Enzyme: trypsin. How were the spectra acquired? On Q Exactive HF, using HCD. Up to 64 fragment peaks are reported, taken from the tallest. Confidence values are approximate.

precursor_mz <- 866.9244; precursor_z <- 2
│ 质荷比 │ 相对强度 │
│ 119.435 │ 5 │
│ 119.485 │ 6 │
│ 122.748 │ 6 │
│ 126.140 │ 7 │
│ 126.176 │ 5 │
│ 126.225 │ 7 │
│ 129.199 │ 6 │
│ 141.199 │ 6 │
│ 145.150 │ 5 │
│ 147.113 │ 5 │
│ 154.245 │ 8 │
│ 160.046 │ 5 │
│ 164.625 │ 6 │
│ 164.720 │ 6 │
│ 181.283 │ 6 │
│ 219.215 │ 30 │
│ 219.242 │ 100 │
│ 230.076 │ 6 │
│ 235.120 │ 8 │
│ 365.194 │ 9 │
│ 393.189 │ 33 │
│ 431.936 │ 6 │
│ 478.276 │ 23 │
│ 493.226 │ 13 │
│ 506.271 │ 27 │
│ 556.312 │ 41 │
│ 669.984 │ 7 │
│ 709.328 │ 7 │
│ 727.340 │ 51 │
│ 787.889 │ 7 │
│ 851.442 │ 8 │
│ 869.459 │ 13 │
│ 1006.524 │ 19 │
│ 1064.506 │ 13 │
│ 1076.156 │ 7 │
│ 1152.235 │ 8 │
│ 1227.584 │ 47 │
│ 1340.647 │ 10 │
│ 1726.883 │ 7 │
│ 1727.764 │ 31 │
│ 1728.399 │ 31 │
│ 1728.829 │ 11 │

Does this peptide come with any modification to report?
None.

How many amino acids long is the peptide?
16 residues long.

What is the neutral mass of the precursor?
1731.834 Da [(m/z − 1.00728) × 2].

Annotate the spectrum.
y1 = 147.113, a4 = 365.194, b4 = 393.189, a5 = 478.276, y5 = 493.226, b5 = 506.271, y7-18 = 709.328, y7 = 727.340, y14^2 = 787.889, b8-18 = 851.442, b8 = 869.459, b9 = 1006.524, y10 = 1064.506, y11 = 1227.584, y12 = 1340.647

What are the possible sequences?
TGPHIYSIHPHGSSDK
Estimated confidence: 0.99
Alternative assignments: none

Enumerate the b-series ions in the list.
b4, b5, b8 and b9.